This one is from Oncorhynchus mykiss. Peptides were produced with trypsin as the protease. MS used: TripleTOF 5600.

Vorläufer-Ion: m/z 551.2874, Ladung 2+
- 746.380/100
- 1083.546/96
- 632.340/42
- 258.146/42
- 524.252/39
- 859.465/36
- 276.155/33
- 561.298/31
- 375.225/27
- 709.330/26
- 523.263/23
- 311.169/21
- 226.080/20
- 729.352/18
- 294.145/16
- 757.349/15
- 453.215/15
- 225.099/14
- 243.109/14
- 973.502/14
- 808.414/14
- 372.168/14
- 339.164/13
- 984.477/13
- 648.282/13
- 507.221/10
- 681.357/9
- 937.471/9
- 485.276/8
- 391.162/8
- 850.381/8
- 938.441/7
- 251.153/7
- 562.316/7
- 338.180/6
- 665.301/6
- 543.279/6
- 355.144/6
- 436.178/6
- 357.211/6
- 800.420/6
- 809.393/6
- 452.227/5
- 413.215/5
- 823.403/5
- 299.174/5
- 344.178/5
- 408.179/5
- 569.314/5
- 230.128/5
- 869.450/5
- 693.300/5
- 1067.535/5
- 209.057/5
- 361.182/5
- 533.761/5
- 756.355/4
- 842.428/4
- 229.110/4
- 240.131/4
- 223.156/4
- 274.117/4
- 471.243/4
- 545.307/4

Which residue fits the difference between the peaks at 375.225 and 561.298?
The observed gap, 186.073, agrees with the residue mass of tryptophan (W), 186.079.

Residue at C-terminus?
That is lysine (K).

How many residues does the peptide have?
The peptide is 9 residues long.

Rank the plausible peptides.
QNINAWVEK
How sure: 0.99

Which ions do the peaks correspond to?
225.099 [b_2-18]; 226.080 [b_2-17]; 243.109 [b_2]; 258.146 [y_2-18]; 276.155 [y_2]; 338.180 [b_3-18]; 339.164 [b_3-17]; 357.211 [y_3-18]; 372.168 [int NAW]; 375.225 [y_3]; 413.215 [int NINA]; 452.227 [b_4-18]; 453.215 [b_4-17]; 523.263 [b_5-18]; 524.252 [b_5-17]; 561.298 [y_4]; 632.340 [y_5]; 709.330 [b_6-18]; 729.352 [y_6-17]; 746.380 [y_6]; 808.414 [b_7-18]; 809.393 [b_7-17]; 842.428 [y_7-17]; 859.465 [y_7]; 938.441 [b_8-17]; 973.502 [y_8]

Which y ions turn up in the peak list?
y2, y3, y4, y5, y6, y7 and y8.